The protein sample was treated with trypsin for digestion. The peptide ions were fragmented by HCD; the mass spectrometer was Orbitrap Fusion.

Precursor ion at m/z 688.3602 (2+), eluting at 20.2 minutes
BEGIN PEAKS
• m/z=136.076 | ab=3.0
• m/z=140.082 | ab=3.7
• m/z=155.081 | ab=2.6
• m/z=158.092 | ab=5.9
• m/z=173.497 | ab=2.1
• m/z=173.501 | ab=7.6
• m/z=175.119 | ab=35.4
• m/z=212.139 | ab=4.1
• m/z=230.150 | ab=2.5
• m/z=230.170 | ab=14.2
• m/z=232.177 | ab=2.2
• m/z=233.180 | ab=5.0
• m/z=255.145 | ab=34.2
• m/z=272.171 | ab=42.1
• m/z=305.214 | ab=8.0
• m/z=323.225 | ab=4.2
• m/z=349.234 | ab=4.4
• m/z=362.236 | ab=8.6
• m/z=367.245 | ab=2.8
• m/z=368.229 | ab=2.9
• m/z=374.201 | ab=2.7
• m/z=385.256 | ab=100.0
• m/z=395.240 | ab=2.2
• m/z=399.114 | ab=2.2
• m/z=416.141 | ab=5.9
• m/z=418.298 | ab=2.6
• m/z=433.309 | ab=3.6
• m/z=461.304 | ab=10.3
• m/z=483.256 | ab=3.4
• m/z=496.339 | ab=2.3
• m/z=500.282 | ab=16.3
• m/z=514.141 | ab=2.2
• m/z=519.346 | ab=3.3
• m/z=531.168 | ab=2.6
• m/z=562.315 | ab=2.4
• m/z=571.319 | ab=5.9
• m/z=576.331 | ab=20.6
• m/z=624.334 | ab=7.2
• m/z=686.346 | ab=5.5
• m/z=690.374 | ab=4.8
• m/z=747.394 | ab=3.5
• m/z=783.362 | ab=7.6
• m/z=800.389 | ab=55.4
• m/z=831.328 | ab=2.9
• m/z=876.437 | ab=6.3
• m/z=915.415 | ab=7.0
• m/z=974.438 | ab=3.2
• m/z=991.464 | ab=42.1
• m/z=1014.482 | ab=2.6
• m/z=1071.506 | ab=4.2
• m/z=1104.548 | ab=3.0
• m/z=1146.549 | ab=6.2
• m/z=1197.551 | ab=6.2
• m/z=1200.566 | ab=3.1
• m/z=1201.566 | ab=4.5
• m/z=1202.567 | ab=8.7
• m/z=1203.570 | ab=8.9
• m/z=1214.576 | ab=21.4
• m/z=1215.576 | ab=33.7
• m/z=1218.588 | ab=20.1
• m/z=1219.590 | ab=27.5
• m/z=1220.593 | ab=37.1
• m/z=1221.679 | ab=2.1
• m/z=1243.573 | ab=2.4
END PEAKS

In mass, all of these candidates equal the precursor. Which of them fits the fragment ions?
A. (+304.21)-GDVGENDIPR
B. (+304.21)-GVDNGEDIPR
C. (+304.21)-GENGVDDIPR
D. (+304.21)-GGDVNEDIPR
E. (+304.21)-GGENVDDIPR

Final answer: B, (+304.21)-GVDNGEDIPR. How many b and y ions does each candidate match? 11 for A, 16 for B, 9 for C, 10 for D and 9 for E.

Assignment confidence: high, 99%
Identified fragments: y1 at 175.12, y2 at 272.17, y3 at 385.26, y4 at 500.28, y6 at 686.35, y7 at 800.39, y8 at 915.42, y9 at 1014.48, b1 at 362.24, b2 at 461.30, b3 at 576.33, b4 at 690.37, b5 at 747.39, b6 at 876.44, b7 at 991.46, b8 at 1104.55, y1-NH3 at 158.09, y2-NH3 at 255.15, y3-H2O at 367.25, y3-NH3 at 368.23, y4-NH3 at 483.26, y7-NH3 at 783.36, b7-NH3 at 974.44, a2 at 433.31, int(DNGE) at 416.14, cleaved tag at 305.21